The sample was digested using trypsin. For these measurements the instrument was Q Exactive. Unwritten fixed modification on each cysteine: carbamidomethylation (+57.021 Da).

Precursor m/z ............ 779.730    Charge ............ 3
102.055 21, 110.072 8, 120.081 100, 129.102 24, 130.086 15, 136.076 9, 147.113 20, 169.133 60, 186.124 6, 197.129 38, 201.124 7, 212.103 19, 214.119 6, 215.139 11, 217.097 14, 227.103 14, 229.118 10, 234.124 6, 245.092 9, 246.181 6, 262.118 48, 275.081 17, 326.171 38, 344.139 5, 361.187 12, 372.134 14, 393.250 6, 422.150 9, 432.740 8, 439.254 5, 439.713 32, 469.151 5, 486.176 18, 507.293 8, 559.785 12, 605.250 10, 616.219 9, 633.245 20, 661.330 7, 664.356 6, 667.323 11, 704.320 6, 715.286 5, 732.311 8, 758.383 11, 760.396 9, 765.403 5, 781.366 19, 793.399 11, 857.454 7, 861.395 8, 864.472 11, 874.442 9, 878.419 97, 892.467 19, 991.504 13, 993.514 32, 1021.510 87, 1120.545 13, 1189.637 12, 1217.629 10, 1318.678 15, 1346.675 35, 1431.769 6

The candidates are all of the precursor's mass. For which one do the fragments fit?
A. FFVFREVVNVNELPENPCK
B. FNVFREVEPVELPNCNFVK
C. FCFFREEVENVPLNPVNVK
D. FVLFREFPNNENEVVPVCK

B. Series b and y, matched ions: 1 for A, 20 for B, 2 for C and 2 for D.

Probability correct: 99%
Assignments: imm E 102.06; imm F 120.08; y1-H2O 129.10; y1-NH3 130.09; y1 147.11; int. NV-CO 186.12; y3²⁺ 197.13; int. EV-CO 201.12; int. PN 212.10; int. NV 214.12; int. EP 227.10; int. EV 229.12; a2 234.12; b2-NH3 245.09; y2 246.18; b2 262.12; int. NC 275.08; int. VEP 326.17; b3 361.19; int. PNC 372.13; y3 393.25; int. CNF 422.15; int. PVEL 439.25; y7²⁺ 439.71; int. PNCN 486.18; y4 507.29; b9²⁺ 559.79; int. PNCNF 633.25; b5 664.36; y5 667.32; int. PNCNFV 732.31; a6 765.40; y6 781.37; b6 793.40; y7-NH3 861.40; a7 864.47; y7 878.42; b7 892.47; y8 991.50; a8 993.51; b8 1021.51; y9 1120.55; a10 1189.64; b10 1217.63; a11 1318.68; b11 1346.68